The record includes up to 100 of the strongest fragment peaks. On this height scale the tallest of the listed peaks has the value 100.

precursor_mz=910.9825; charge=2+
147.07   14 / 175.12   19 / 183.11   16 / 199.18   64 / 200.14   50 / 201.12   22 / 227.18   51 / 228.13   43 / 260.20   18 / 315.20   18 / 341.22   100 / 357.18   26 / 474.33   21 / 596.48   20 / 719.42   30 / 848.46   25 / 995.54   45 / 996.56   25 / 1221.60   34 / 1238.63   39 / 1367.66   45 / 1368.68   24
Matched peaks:
a2: 199.18
int LN-CO: 200.14
b2: 227.18
int LN: 228.13
y2: 260.20
b3: 341.22
int NLE: 357.18
y4: 474.33
y7: 719.42
y8: 848.46
y9: 995.54
y11-NH3: 1221.60
y11: 1238.63
y12: 1367.66
Top candidate: LLNLENEFESSATIIK [near certain]
Elemental formula: C81H133N19O28 | Intensity explained: 79% | Cleavages seen: 9 of 15 | Protein's organism: Saccharomyces cerevisiae | Measured neutral mass: 1819.950 Da | Residues whose order the peaks leave open: N6-E7, S10-A12, T13-I14, I15-K16

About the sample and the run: Taxon: Saccharomyces cerevisiae. Sample details: method: Orbitrap Fusion Lumos, C-terminal FLAG tag dataset. Protease for the digest: trypsin.